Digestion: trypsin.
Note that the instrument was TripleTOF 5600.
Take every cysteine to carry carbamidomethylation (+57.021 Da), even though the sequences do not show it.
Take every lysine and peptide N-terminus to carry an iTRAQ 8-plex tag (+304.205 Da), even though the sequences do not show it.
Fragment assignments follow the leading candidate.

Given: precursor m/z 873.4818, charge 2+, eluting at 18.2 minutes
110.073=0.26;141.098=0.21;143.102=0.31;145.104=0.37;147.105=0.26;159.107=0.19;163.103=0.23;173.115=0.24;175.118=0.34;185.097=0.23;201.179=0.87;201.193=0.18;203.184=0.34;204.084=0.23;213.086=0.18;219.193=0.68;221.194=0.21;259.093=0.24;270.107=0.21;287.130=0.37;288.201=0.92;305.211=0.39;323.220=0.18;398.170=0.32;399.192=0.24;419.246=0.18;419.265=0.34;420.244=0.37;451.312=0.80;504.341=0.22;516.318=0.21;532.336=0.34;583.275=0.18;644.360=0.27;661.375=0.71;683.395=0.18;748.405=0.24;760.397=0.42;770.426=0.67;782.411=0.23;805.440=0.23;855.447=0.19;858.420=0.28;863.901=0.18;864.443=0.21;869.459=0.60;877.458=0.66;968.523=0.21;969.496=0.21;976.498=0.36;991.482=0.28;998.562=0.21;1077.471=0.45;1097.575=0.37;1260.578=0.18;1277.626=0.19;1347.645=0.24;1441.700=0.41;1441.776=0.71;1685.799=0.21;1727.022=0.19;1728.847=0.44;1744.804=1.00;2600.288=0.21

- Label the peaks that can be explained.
  y1	451.312
b3	661.375
y4	770.426
b5	877.458
intact tag	305.211
b6	976.498
b2	532.336
b3-NH3	644.360
b4	748.405
a2	504.341
y6	998.562
b9-H2O	1277.626
b1	419.246
y3	683.395

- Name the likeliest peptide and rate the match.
  NLESEVSTMK
Conf.: 99%